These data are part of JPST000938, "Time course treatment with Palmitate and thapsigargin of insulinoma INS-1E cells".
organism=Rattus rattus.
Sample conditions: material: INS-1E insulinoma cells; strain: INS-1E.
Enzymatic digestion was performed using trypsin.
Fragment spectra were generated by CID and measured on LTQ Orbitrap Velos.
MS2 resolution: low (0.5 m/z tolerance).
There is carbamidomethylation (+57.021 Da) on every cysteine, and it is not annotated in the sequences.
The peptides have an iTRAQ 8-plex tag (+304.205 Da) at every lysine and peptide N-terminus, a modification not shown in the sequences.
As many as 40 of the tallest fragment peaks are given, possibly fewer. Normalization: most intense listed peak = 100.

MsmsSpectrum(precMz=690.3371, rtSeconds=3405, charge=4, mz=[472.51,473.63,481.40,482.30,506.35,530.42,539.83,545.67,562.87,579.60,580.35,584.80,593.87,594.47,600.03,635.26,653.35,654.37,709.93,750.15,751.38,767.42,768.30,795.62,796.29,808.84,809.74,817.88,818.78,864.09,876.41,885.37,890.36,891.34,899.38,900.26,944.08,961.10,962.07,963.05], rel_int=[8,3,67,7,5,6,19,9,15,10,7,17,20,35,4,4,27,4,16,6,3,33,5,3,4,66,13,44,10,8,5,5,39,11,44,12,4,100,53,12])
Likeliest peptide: DNFHGLAVFLDTYPNDETTER
Confidence: very strong
Not ruled out: none
Modified residues: only the fixed ones
Molecular formula: C115[13C]7H180N31[15N]O41
Theoretical neutral mass: 2757.3189 Da
Matched intensity: 61%
Cleavages seen: 8 of 20
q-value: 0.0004
Measured neutral mass: 2757.319 Da
Residues the ladder does not order: D1-V8, F9-L10, E17-R21
Identified fragments: 635.26 y5; 750.15 y6; 864.09 y7; 961.10 y8; 562.87 y9²⁺; 579.60 b8²⁺; 709.93 b10²⁺; 767.42 b11²⁺; 817.88 b12²⁺; 899.38 b13²⁺; 808.84 b12-H2O²⁺; 890.36 b13-H2O²⁺; 653.35 b9²⁺ or a3; 962.07 y8 13C